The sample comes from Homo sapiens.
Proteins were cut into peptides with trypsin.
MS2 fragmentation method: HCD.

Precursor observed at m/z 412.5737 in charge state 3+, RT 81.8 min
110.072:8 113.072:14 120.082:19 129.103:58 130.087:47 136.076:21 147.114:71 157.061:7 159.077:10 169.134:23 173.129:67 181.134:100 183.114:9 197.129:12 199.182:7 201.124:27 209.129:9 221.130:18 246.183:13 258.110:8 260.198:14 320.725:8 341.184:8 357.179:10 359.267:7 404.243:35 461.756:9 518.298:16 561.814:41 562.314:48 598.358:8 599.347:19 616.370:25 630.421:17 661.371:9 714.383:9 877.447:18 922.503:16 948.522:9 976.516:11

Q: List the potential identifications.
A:
- LSLDERIYVK (confidence 99%)

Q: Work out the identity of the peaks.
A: 147.114 = y1, 173.129 = a2, 129.103 = y1-H2O, 562.314 = y9²⁺ 13C, 130.087 = y1-NH3, 561.814 = y9²⁺, 404.243 = y6²⁺, 201.124 = b2, 136.076 = immonium Y, 922.503 = y7, 518.298 = y8²⁺, 246.183 = y2, 183.114 = b2-H2O, 714.383 = b6, 461.756 = y7²⁺

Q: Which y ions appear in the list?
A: y1, y2, y6, y7, y8 and y9.

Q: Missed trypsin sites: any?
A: Number missed: 1, directly after R6.

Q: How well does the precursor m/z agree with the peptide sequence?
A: The calculated m/z equals 412.5713; accordingly, the error equals +5.8 ppm.

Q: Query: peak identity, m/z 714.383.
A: The peak at m/z 714.383 is the ion b6, which here means the first 6 residues (LSLDER), charge 1+.